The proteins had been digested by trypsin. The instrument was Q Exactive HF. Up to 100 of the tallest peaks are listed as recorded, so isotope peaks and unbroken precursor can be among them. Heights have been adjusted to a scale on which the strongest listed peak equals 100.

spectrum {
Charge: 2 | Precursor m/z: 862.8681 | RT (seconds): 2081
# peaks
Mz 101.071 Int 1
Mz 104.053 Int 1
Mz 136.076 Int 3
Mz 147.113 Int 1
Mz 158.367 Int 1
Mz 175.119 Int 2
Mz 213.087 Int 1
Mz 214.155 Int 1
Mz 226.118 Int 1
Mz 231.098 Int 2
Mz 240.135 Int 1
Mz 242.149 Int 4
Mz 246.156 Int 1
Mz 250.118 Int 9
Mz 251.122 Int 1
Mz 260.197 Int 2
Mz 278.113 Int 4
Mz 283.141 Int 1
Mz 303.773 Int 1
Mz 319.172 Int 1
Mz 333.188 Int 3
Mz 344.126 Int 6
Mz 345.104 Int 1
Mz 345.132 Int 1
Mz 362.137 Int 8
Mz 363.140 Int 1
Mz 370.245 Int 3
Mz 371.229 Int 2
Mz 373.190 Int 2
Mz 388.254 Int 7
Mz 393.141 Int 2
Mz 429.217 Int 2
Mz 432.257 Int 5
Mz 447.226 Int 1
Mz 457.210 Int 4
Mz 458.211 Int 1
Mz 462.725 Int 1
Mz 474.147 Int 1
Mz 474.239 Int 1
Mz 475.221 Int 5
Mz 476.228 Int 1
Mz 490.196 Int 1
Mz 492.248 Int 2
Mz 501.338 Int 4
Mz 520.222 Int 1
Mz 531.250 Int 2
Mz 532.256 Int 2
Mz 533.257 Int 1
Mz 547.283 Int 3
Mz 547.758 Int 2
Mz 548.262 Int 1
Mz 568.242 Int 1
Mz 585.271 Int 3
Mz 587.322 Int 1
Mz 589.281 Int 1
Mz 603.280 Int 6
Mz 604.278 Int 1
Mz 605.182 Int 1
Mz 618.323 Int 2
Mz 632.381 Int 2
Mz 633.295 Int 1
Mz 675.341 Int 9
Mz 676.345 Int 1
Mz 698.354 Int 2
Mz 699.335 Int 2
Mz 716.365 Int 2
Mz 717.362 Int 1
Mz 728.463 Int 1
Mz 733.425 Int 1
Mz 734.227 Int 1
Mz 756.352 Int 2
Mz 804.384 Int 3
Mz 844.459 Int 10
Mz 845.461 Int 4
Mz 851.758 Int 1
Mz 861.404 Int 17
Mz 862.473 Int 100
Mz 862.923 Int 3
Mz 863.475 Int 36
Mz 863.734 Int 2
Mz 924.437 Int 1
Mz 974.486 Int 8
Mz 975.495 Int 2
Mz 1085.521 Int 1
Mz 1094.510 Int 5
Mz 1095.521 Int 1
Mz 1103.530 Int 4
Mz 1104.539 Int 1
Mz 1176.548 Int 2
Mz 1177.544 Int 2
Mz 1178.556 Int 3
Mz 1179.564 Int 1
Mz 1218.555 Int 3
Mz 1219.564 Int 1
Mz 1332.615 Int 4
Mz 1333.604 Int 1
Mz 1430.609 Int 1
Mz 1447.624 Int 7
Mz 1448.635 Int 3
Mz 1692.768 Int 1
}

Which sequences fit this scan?
* NYDNDELGEGADVSAR [almost certain, 99%]

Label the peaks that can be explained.
136.08 -> imm. Y | 175.12 -> y1 | 246.16 -> y2 | 250.12 -> a2 | 251.12 -> a2 isotope | 278.11 -> b2 | 333.19 -> y3 | 345.10 -> internal DND | 393.14 -> b3 | 432.26 -> y4 | 474.15 -> internal DNDE | 547.28 -> y5 | 605.18 -> b5-NH3 | 618.32 -> y6 | 675.34 -> y7 | 676.35 -> y7 isotope | 734.23 -> b6-NH3 | 804.38 -> y8 | 974.49 -> y10 | 975.50 -> y10 isotope | 1085.52 -> y11-H2O | 1103.53 -> y11 | 1104.54 -> y11 isotope | 1218.56 -> y12 | 1219.56 -> y12 isotope | 1332.62 -> y13 | 1430.61 -> y14-NH3 | 1447.62 -> y14 | 1448.64 -> y14 isotope